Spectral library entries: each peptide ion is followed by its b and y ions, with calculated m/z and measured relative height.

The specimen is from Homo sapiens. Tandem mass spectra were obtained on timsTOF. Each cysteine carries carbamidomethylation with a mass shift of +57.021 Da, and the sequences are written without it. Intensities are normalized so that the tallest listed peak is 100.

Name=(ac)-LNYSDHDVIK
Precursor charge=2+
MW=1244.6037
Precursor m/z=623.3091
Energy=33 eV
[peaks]
(260.197, 100) "y2"
(359.265, 75) "y3"
(1090.516, 62) "y9"
(611.351, 49) "y5"
(986.421, 46) "b8"
(270.145, 42) "b2"
(813.410, 34) "y7"
(976.473, 28) "y8"
(1099.505, 24) "b9"
(726.378, 24) "y6"
(635.267, 17) "b5"
(887.353, 14) "b7"

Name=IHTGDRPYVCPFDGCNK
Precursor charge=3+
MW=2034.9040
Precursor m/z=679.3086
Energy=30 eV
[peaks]
(251.150, 100) "b2"
(520.270, 98) "b9++"
(814.353, 77) "y13++"
(779.859, 68) "b13++"
(837.356, 66) "y7"
(842.864, 64) "y14++"
(808.370, 62) "b14++"
(478.208, 57) "y4"
(893.388, 56) "y15++"
(261.156, 55) "y2"
(722.346, 52) "b12++"
(524.246, 49) "b5"
(1199.563, 45) "b10"
(1039.532, 39) "b9"
(940.464, 35) "b8"
(888.385, 34) "b15++"
(997.387, 25) "y8"
(1356.571, 22) "y11"
(352.198, 20) "b3"

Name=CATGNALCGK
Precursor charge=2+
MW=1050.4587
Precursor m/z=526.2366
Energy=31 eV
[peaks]
(820.398, 100) "y8"
(477.249, 94) "y4"
(662.329, 85) "y6"
(891.435, 80) "y9"
(364.165, 78) "y3"
(333.123, 74) "b3"
(719.350, 73) "y7"
(548.286, 54) "y5"
(504.187, 47) "b5"
(848.339, 35) "b8"
(575.224, 27) "b6"

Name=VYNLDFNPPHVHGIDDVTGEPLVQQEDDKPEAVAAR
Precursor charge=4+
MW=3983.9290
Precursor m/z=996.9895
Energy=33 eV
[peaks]
(1276.627, 100) "y24++"
(976.490, 99) "y18++"
(263.139, 68) "b2"
(728.855, 65) "y13++"
(1134.061, 52) "y21++"
(1027.013, 49) "y19++"
(866.404, 46) "b7"
(490.266, 45) "b4"
(752.361, 43) "b6"
(802.404, 36) "b14++"
(1457.704, 33) "b26++"
(605.293, 27) "b5"
(487.299, 19) "y5"

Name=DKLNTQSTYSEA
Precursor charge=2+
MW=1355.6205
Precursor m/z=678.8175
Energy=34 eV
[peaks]
(700.362, 100) "b6"
(471.256, 98) "b4"
(886.379, 97) "y8"
(244.129, 95) "b2"
(469.193, 85) "y4"
(572.304, 84) "b5"
(1138.537, 79) "b10"
(306.130, 79) "y3"
(785.331, 74) "y7"
(1051.505, 52) "b9"
(888.442, 50) "b8"
(657.273, 47) "y6"
(787.394, 37) "b7"
(1000.422, 28) "y9"

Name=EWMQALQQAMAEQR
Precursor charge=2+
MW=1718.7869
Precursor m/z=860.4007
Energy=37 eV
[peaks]
(303.178, 100) "y2"
(634.298, 96) "y5"
(961.452, 90) "y8"
(646.265, 64) "b5"
(1273.632, 58) "y11"
(1404.672, 54) "y12"
(759.349, 52) "b6"
(503.257, 50) "y4"
(833.393, 48) "y7"
(432.220, 44) "y3"
(1145.573, 44) "y10"
(1074.536, 42) "y9"
(1015.467, 41) "b8"
(705.335, 36) "y6"
(316.129, 35) "b2"
(1288.581, 35) "b11"
(887.408, 33) "b7"
(447.170, 30) "b3"
(1086.504, 28) "b9"
(1217.544, 28) "b10"
(575.228, 19) "b4"

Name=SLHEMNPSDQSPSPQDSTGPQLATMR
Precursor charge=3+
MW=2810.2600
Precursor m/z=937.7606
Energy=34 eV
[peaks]
(701.343, 100) "y13++"
(613.759, 83) "b11++"
(1061.541, 75) "y10"
(793.386, 75) "y15++"
(1203.037, 75) "b23++"
(1226.511, 67) "b11"
(1176.568, 61) "y11"
(201.123, 57) "b2"
(478.244, 57) "y4"
(1304.626, 51) "y12"
(591.328, 41) "y5"
(1050.487, 41) "y20++"
(873.461, 39) "y8"
(407.207, 38) "y3"
(974.509, 37) "y9"
(816.440, 35) "y7"
(1011.420, 35) "b9"
(969.910, 32) "b18++"
(1488.711, 32) "y14"
(1410.595, 30) "b13"
(1167.519, 25) "b22++"
(1139.479, 21) "b10"
(896.393, 20) "b8"

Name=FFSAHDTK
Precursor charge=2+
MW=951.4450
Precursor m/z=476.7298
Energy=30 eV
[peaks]
(658.315, 100) "y6"
(805.384, 39) "y7"
(590.272, 21) "b5"
(500.246, 21) "y4"
(453.213, 16) "b4"
(248.160, 15) "y2"
(295.144, 14) "b2"
(363.187, 14) "y3"
(382.176, 13) "b3"
(705.299, 12) "b6"
(806.347, 8) "b7"
(571.283, 7) "y5"

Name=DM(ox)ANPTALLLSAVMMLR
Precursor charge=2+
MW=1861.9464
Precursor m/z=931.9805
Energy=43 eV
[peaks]
(550.284, 100) "y4"
(263.070, 69) "b2"
(448.150, 57) "b4"
(649.352, 54) "y5"
(717.287, 49) "b7"
(1318.759, 45) "y12"
(334.107, 44) "b3"
(419.243, 42) "y3"
(920.506, 37) "y8"
(646.250, 34) "b6"
(1033.590, 33) "y9"
(1415.811, 29) "y13"
(720.390, 25) "y6"
(1146.674, 25) "y10"
(545.202, 23) "b5"
(1056.539, 23) "b10"
(288.203, 22) "y2"
(943.455, 21) "b9"
(1313.677, 21) "b13"
(1529.854, 21) "y14"
(830.371, 17) "b8"
(1217.711, 15) "y11"
(807.422, 10) "y7"